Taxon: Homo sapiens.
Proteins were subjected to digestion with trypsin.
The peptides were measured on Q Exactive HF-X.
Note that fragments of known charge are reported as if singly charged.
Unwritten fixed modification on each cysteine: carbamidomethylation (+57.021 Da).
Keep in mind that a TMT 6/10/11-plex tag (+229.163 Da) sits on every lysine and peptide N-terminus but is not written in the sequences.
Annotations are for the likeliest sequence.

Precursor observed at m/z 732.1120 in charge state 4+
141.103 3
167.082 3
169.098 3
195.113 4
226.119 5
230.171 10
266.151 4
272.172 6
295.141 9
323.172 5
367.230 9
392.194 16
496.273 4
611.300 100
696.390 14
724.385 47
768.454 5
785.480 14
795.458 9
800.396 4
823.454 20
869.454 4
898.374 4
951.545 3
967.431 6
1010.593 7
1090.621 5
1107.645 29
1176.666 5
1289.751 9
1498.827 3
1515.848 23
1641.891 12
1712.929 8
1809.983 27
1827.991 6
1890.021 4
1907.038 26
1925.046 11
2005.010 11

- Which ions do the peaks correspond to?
  141.103	internal-PA-CO
169.098	internal-PA
195.113	internal-PP
226.119	internal-PQ
230.171	cleaved tag
266.151	internal-PPA
272.172	y2
323.172	internal-PPQ
367.230	b1
496.273	b2
611.300	b3
696.390	a4
724.385	b4
768.454	y6-NH3
785.480	y6
795.458	a5
823.454	b5
1010.593	y8
1090.621	y9-NH3
1107.645	y9
1176.666	y10-H3PO4
1289.751	y11-H3PO4
1515.848	y13-H3PO4
2005.010	y18-H3PO4

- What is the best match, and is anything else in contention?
  HEDLVPPAGS[Phospho]PELS[Phospho]PPQPLFRPR, high, 99%

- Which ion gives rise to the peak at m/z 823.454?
  That peak, m/z 823.454, is b5: the first 5 residues (HEDLV), charge 1+.